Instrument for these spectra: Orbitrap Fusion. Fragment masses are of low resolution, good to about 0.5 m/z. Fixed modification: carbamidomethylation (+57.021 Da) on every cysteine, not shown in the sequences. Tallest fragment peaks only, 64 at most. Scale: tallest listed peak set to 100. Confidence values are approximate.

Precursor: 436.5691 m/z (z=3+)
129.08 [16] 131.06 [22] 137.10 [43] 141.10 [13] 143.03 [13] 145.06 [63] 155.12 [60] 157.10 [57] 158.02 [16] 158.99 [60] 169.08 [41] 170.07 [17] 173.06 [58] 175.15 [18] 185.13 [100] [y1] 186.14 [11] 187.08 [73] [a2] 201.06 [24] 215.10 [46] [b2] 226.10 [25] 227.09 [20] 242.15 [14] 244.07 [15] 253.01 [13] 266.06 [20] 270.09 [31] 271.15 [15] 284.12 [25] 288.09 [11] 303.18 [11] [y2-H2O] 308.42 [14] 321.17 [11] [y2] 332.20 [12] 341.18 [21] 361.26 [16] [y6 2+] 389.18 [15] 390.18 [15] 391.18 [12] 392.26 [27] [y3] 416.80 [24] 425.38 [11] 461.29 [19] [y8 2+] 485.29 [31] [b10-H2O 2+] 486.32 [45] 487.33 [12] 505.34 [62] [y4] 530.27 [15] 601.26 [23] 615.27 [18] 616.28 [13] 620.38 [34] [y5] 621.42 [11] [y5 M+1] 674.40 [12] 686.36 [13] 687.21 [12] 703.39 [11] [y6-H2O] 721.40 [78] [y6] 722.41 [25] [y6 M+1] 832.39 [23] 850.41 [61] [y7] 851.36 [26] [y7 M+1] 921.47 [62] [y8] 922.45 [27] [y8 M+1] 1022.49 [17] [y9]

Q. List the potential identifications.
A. VDATAETDLAK[+8.0142]R[+10.0083] (confident)

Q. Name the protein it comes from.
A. Protein disulfide-isomerase A4 (PDIA4, P13667), residues 235 to 246.

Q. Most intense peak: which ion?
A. m/z 185.13 corresponds to y1, i.e. the last residue (R), charge 1+.

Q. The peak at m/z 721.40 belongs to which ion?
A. m/z 721.40: y6, the last 6 residues (TDLAKR), charge 1+.

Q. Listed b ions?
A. b2.